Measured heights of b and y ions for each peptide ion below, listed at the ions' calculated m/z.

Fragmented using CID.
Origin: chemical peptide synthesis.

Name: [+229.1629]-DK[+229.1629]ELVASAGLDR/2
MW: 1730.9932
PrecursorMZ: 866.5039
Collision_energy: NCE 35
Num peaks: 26
345.197 40 b1+
460.251 20 y4+
531.289 30 y5+
557.847 40 b6++
601.363 30 b7++
618.321 50 y6+
636.882 40 b8++
665.393 60 b9++
689.358 60 y7+
694.409 999 y11++
702.455 40 b2+
721.935 40 b10++
779.448 210 b11++
788.426 170 y8+
831.498 120 b3+
901.510 110 y9+
944.582 70 b4+
1030.553 40 y10+
1043.650 120 b5+
1114.687 70 b6+
1201.719 40 b7+
1272.756 20 b8+
1329.778 20 b9+
1387.811 70 y11+
1442.862 20 b10+
1557.889 340 b11+

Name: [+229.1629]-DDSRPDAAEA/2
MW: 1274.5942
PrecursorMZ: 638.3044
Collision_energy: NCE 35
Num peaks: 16
345.197 100 b1+
361.172 10 y4+
458.222 879 b6++
460.224 999 b2+
466.209 20 y9++
493.741 90 b7++
529.259 120 b8++
547.256 20 b3+
573.251 80 y6+
593.781 549 b9++
703.357 80 b4+
729.353 10 y7+
816.385 839 y8+
915.437 10 b6+
931.412 70 y9+
1057.511 10 b8+

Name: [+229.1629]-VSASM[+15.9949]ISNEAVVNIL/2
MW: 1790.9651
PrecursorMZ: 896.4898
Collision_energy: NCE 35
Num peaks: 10
458.297 250 y4+
628.403 250 y6+
721.375 250 b5+
757.445 250 y7+
834.459 749 b6+
958.520 250 y9+
1164.577 250 b9+
1235.614 500 b10+
1334.682 749 b11+
1433.751 999 b12+

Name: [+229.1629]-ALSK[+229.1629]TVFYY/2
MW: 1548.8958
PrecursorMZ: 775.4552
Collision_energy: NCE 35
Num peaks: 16
301.207 60 b1+
345.145 20 y2+
414.291 50 b2+
429.794 100 b4++
480.318 290 b5++
501.323 20 b3+
529.852 759 b6++
603.387 639 b7++
684.918 999 b8++
858.581 20 b4+
959.629 20 b5+
1049.587 40 y6+
1058.697 50 b6+
1136.619 70 y7+
1205.766 30 b7+
1249.703 60 y8+

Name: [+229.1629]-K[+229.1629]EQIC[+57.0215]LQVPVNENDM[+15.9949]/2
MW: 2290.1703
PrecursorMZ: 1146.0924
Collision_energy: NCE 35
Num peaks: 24
395.123 10 y3+
587.428 30 b1+
638.209 40 y5+
679.897 170 b7++
716.471 40 b2+
729.431 220 b8++
777.958 10 b9++
827.492 70 b10++
834.330 450 y7+
844.529 60 b3+
884.513 30 b11++
933.398 70 y8+
949.034 70 b12++
957.613 120 b4+
1006.056 30 b13++
1061.457 10 y9+
1063.569 200 b14++
1117.644 50 b5+
1230.728 110 b6+
1334.572 10 y11+
1358.787 410 b7+
1457.855 999 b8+
1653.976 70 b10+
1768.019 10 b11+

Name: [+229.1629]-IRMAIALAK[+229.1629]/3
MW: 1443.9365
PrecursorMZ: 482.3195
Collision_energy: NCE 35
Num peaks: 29
188.642 10 y1++
224.160 10 y2++
250.181 110 b2++
280.702 30 y3++
315.702 70 b3++
316.221 40 y4++
343.254 60 b1+
351.220 180 b4++
372.763 40 y5++
376.276 579 y1+
407.762 220 b5++
408.281 90 y6++
443.281 440 b6++
447.313 999 y2+
473.801 639 y7++
499.823 569 b7++
535.341 320 b8++
551.852 90 y8++
560.397 390 y3+
630.396 30 b3+
631.434 320 y4+
701.433 30 b4+
744.518 60 y5+
814.517 80 b5+
815.555 50 y6+
885.554 100 b6+
946.596 20 y7+
998.638 30 b7+
1069.675 20 b8+

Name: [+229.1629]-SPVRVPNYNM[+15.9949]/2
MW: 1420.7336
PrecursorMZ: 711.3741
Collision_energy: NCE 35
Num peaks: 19
280.096 30 y2+
317.202 240 b1+
384.750 10 b5++
433.276 20 b6++
443.159 30 y3+
490.298 80 b7++
513.323 40 b3+
553.277 10 y9++
571.830 120 b8++
628.851 999 b9++
654.255 210 y5+
669.424 90 b4+
753.324 50 y6+
768.493 160 b5+
909.425 30 y7+
979.589 40 b7+
1105.546 360 y9+
1142.652 50 b8+
1256.695 50 b9+